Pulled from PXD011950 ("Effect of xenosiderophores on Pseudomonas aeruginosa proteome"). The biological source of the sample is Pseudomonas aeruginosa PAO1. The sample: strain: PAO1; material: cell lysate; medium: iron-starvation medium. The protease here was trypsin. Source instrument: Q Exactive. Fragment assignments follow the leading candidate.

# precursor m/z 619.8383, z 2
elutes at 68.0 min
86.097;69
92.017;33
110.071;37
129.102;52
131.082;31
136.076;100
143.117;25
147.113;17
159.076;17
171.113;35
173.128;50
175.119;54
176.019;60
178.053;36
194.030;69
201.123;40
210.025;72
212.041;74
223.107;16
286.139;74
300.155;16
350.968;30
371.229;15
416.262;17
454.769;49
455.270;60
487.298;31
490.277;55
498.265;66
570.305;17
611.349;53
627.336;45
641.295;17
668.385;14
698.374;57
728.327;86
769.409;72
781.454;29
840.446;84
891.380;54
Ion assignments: 175.119 [y1]; 490.277 [y4]; 627.336 [y5]; 698.374 [y6]; 769.409 [y7]; 840.446 [y8]; 570.305 [y11(2+)]; 171.113 [b2]; 286.139 [b3]; 143.117 [a2]; 300.155 [internal ADL]; 86.097 [imm(L/I)]; 110.071 [imm(H)]
Best candidate: VADLAAAHPAFR [confident, 99%]
PTMs: none; Matched intensity: 35%; Organism: Pseudomonas aeruginosa; Observed mass: 1237.662 Da; Residues the ladder does not order: P9-F11